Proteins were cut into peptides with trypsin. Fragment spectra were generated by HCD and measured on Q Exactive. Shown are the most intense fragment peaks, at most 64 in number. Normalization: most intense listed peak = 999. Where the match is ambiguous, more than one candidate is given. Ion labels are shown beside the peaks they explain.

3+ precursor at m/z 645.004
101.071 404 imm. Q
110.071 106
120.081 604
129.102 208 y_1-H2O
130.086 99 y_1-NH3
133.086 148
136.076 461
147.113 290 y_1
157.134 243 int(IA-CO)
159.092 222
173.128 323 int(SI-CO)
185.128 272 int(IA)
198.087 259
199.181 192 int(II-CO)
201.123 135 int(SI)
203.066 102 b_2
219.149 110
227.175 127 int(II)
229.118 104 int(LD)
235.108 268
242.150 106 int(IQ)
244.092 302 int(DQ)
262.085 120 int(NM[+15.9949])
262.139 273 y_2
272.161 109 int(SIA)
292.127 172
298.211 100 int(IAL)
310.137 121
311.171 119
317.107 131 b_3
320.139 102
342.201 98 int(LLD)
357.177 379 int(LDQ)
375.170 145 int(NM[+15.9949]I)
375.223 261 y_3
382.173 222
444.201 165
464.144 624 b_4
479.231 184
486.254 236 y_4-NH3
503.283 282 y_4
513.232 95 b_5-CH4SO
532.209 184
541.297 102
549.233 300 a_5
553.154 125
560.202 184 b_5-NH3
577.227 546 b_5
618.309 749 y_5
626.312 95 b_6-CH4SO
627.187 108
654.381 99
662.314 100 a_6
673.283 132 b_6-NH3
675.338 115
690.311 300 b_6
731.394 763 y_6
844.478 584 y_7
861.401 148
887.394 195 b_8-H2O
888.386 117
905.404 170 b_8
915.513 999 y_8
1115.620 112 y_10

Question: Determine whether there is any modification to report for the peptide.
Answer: Yes, the following: oxidation on M4.

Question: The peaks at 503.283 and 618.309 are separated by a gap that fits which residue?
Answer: For a gap of 115.026, the match is aspartate (D), with residue mass 115.027.

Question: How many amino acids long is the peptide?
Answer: The peptide is 17 residues long.

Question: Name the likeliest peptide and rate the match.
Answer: SDNM[+15.9949]IIQSIALLDQLDK (confidence 0.99)

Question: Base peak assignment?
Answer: mz=915.513; ion=y_8; description=the last 8 residues (ALLDQLDK), charge 1+

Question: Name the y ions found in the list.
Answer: y1, y2, y3, y4, y5, y6, y7, y8 and y10.